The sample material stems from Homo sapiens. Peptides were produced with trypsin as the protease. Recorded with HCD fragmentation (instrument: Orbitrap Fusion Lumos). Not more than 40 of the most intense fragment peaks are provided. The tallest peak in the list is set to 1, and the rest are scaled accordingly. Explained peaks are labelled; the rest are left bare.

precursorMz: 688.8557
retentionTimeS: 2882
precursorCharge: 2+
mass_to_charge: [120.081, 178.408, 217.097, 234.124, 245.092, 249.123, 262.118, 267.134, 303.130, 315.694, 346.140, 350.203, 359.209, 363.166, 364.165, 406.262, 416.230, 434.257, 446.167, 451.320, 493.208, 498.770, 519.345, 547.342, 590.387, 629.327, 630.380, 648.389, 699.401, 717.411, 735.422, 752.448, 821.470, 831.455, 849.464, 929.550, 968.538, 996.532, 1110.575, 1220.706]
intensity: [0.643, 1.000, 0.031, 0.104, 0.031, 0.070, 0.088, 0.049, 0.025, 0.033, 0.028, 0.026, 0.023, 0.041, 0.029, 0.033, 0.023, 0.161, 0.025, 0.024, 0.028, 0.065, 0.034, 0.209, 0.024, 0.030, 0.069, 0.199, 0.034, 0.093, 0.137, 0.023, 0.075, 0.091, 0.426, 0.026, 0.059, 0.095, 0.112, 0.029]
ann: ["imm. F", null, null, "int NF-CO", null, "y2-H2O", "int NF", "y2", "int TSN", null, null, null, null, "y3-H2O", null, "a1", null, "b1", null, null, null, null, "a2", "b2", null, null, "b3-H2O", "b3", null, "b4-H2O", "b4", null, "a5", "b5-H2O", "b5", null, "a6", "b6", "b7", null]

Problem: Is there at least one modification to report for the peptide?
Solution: Yes, it is modified: a TMTpro tag on the N-terminus.

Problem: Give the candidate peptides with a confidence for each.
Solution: [+304.2071]-ELTSNFNFT, probability 0.99

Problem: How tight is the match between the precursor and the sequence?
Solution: Calculation gives m/z 688.8545, hence an error of +1.8 ppm.

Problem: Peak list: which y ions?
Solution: y2.

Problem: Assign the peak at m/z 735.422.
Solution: The ion observed at m/z 735.422 is b4. It represents the first 4 residues (ELTS), charge 1+.